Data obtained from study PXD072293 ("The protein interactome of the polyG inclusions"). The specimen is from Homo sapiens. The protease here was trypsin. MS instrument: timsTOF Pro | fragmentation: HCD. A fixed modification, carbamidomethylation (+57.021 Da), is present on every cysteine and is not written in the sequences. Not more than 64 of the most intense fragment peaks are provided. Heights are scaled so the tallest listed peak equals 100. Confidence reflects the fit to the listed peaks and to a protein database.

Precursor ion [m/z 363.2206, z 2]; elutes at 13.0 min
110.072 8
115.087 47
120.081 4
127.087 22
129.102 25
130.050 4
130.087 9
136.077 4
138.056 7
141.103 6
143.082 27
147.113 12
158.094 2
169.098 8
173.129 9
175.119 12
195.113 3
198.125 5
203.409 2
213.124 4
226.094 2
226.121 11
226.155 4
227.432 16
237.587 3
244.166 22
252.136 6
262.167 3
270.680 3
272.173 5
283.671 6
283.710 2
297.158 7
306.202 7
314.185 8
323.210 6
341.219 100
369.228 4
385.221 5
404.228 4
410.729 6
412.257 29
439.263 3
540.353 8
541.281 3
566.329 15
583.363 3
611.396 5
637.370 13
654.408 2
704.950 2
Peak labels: no assignments
Leading candidate: unknown
Precursor neutral mass: 724.427 Da